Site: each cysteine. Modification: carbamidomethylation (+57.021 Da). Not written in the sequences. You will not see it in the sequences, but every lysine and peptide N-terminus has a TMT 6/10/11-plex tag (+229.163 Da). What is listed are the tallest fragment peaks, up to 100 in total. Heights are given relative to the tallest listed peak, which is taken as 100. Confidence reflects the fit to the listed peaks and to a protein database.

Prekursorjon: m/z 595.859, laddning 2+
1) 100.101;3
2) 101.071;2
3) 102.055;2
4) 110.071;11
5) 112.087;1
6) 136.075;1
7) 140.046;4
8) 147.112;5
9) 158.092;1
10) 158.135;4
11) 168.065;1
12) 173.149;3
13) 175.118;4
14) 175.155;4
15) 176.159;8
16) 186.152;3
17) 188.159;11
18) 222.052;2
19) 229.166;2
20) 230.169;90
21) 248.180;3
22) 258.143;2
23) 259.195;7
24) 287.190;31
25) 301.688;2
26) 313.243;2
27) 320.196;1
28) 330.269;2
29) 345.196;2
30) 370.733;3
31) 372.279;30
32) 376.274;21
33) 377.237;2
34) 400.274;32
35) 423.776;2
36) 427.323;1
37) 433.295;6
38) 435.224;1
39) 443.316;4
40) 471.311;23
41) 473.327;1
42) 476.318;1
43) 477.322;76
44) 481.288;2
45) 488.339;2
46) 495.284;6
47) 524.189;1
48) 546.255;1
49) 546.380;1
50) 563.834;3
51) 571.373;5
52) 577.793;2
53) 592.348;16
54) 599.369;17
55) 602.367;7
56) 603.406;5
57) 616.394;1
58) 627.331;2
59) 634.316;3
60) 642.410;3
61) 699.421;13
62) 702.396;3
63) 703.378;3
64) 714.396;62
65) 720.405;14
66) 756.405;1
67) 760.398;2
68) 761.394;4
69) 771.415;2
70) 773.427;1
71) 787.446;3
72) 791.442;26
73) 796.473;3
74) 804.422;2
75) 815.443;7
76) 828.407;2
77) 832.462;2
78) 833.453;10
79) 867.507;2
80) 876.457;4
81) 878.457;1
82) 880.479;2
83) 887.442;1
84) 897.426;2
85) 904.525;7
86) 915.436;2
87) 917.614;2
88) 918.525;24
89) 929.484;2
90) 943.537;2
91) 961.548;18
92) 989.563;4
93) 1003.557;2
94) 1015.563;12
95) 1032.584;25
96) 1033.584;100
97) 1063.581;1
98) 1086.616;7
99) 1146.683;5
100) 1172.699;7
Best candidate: GIAQDTK
Reliability: 99%
PTMs: only the fixed ones; Chemical formula: C46[13C]8H93N11[15N]2O16; Theoretical neutral mass: 1189.7072 Da; Explained intensity: 54%; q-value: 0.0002; Source protein: Uncharacterized protein (NEMVEDRAFT_v1g248270, A7SZV2); Precursor neutral mass: 1189.703 Da
Peaks accounted for: 101.07 [immonium Q], 230.17 [whole tag], 259.20 [a1], 287.19 [b1], 372.28 [a2], 376.27 [y1], 400.27 [b2], 443.32 [a3], 471.31 [b3], 477.32 [y2], 571.37 [a4], 592.35 [y3], 599.37 [b4], 702.40 [y4-H2O], 703.38 [y4-NH3], 714.40 [b5], 720.41 [y4], 773.43 [y5-H2O], 787.45 [a6], 791.44 [y5], 815.44 [b6], 904.53 [y6]

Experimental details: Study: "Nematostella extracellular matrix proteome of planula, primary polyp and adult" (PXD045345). Sample source (organism): Nematostella vectensis. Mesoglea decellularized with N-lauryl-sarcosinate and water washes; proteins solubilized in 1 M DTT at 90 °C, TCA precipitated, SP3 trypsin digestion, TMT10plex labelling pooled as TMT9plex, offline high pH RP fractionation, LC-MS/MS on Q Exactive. The sample: material: decellularized mesoglea (extracellular matrix). Digestion was done with trypsin. Acquisition was done on Q Exactive.